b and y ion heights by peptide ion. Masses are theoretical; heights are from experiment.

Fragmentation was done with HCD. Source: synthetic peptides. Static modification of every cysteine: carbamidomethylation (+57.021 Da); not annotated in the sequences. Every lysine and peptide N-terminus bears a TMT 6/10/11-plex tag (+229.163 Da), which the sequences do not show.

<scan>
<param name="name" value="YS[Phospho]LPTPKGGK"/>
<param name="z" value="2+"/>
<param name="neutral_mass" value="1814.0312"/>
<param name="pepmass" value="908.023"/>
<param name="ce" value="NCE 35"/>
<mass>376.276 393.234 433.297 472.818 490.319 560.232 571.869 628.411 847.577 944.629 1045.677 1142.730 1255.814</mass>
<i>30.0 51.0 9.0 28.0 32.0 6.0 34.0 19.0 8.0 97.0 15.0 100.0 18.0</i>
<ann>"y1" "b1" "y2" "y5++" "y3" "b2" "y7++" "y8++" "y4" "y5" "y6" "y7" "y8"</ann>
</scan>

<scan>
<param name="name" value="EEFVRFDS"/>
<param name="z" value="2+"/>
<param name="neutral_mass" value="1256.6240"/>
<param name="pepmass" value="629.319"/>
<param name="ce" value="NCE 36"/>
<mass>106.050 221.077 359.213 368.145 445.750 488.255 519.284 524.246 576.798 623.315 635.324 734.392 770.383 899.426</mass>
<i>2.0 7.0 13.0 2.0 36.0 19.0 6.0 3.0 100.0 3.0 43.0 19.0 10.0 8.0</i>
<ann>"y1" "y2" "b1" "y3" "b5++" "b2" "b6++" "y4" "b7++" "y5" "b3" "b4" "y6" "y7"</ann>
</scan>

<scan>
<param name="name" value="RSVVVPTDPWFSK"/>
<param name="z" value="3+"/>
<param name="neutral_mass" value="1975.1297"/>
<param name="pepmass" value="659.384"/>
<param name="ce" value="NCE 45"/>
<mass>193.639 237.155 286.690 336.224 376.276 385.758 386.271 434.284 463.308 473.303 484.808 542.322 572.372 590.848 610.376 671.440 770.509 796.456 893.508 968.609 1083.636</mass>
<i>5.0 12.0 18.0 30.0 63.0 21.0 23.0 9.0 100.0 7.0 5.0 25.0 24.0 2.0 95.0 54.0 36.0 27.0 23.0 3.0 33.0</i>
<ann>"b1++" "b2++" "b3++" "b4++" "y1" "b5++" "b1" "b6++" "y2" "b2" "b7++" "b8++" "b3" "b9++" "y3" "b4" "b5" "y4" "y5" "b7" "b8"</ann>
</scan>